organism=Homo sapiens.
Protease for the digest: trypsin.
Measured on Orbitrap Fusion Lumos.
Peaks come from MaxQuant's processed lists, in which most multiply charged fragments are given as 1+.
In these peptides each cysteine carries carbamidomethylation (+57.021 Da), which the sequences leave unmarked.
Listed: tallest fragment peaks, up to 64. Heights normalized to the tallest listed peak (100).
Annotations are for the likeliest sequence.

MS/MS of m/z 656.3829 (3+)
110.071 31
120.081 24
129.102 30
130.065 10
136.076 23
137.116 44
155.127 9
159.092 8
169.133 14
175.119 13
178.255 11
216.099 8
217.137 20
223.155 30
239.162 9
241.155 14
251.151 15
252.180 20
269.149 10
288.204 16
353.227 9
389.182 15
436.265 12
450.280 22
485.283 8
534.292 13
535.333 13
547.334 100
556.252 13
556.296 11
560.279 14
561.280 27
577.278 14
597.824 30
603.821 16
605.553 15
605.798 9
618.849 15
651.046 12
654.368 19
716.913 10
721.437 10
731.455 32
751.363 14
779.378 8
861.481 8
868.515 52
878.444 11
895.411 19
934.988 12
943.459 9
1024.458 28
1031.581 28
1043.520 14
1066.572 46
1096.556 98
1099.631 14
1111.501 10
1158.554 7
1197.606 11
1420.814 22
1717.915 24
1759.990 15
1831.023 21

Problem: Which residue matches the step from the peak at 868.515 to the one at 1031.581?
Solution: With a residue mass of 163.063, tyrosine (Y) matches the gap of 163.066.

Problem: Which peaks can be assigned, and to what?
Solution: [(110.071, "Imm-H"), (136.076, "Imm-Y"), (137.116, "y1-H2O"), (155.127, "y1"), (353.227, "y3"), (450.280, "y4"), (535.333, "b5"), (547.334, "y5"), (577.278, "int(HYYL)"), (597.824, "b10++"), (618.849, "y10++"), (654.368, "b11++"), (716.913, "y12++"), (731.455, "b7"), (868.515, "b8"), (1031.581, "b9"), (1099.631, "y9"), (1420.814, "b12"), (1759.990, "y15"), (1831.023, "y16")]

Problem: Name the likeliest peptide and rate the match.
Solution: K[+8.0142]ADVIPVHYYLIPPPTK[+8.0142] - 98%

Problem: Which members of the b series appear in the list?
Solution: b5, b7, b8, b9, b10, b11 and b12.

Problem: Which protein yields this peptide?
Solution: Tripeptidyl-peptidase 2 (TPP2, P29144), residues 983 to 999.

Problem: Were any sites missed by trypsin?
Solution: There are none.